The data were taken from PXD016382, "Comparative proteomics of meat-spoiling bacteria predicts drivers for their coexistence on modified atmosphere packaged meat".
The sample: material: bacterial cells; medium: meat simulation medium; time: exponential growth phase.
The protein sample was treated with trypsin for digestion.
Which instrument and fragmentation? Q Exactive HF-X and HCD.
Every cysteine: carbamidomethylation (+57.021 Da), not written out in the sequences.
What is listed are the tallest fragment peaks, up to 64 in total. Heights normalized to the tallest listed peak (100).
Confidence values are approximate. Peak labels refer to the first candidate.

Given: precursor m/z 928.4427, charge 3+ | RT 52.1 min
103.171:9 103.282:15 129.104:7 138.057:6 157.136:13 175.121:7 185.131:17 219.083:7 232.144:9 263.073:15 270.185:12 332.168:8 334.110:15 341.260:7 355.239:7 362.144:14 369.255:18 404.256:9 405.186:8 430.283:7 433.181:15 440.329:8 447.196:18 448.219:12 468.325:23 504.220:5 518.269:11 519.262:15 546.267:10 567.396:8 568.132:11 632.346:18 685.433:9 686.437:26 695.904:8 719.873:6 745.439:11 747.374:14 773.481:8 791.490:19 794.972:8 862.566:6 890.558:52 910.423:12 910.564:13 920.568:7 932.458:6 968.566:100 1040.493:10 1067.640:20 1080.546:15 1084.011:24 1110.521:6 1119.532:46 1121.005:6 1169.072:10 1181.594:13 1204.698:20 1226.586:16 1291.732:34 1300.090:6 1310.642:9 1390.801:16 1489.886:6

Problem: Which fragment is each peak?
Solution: 175.121 y1, 232.144 y2, 448.219 y4, 519.262 y5, 632.346 y6, 747.374 y7, 1080.546 y10, 1181.594 y11, 1310.642 y12, 719.873 y13++, 932.458 y16++, 1040.493 y18++, 1084.011 y19++, 1119.532 y20++, 1169.072 y21++, 1226.586 y22++, 1300.090 y23++, 185.131 b2, 332.168 b3, 447.196 b4, 546.267 b5, 1110.521 y20-H2O++, 157.136 a2, 518.269 a5, 334.110 int. AM(ox)D, 362.144 int. M(ox)DV, 433.181 int. AM(ox)DV

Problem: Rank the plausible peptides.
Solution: IAM(ox)DVASSEFYDKETGLYDLASEGR
Est. probability: 99%

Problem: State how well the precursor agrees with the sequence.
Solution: The m/z should be 928.4287 in theory, so the error is +15.0 ppm.

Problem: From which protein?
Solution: Enolase (eno, A0A2R7ZY60, Carnobacterium divergens), residues 239 to 263.

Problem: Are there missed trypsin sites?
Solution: Missed cleavages: 1; C-terminal to K13.

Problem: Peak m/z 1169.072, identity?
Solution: What appears at m/z 1169.072 is y21++, namely the last 21 residues (VASSEFYDKETGLYDLASEGR), charge 2+.